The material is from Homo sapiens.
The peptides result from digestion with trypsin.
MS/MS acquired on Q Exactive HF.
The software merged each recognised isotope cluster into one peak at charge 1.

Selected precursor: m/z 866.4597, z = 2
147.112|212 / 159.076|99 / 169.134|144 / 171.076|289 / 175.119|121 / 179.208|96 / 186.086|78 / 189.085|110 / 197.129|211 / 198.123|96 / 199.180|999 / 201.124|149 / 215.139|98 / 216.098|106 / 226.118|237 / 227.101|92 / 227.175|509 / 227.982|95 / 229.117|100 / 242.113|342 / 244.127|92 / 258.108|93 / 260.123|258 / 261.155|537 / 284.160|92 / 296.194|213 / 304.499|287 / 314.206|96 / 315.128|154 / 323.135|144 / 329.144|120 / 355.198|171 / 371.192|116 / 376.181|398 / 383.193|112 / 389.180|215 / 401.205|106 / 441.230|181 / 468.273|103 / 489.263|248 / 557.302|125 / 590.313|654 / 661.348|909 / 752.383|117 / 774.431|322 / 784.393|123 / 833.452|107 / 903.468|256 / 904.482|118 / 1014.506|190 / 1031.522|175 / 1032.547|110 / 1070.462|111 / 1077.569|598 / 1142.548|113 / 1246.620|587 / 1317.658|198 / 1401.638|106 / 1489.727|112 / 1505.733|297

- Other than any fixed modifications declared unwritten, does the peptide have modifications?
  No.

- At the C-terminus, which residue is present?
  K (lysine).

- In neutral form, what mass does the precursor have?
  Computed: 1730.905 Da. Method: (m/z − 1.00728) × 2.

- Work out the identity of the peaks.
  147.112 is y1; 159.076 is int AS; 171.076 is int ST-18; 189.085 is int ST; 197.129 is int TL-18; 199.180 is a2; 201.124 is int LS; 215.139 is int TL; 216.098 is int SQ; 227.175 is b2; 229.117 is int LD; 242.113 is int STA-18; 244.127 is y2-17; 258.108 is int QE; 260.123 is int STA; 261.155 is y2; 296.194 is b3-18; 314.206 is b3; 371.192 is int QEI; 376.181 is y3; 468.273 is b5-18; 489.263 is y4; 590.313 is y5; 661.348 is y6; 774.431 is y7; 903.468 is y8; 1014.506 is y9-17; 1031.522 is y9; 1246.620 is y11; 1317.658 is y12; 1505.733 is y14

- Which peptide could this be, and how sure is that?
  LLSTASQQEIATLDNK
Confidence: 0.99

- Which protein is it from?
  SWI/SNF-related matrix-associated actin-dependent regulator of chromatin subfamily D member 1 (SMARCD1, Q96GM5), residues 408 to 423.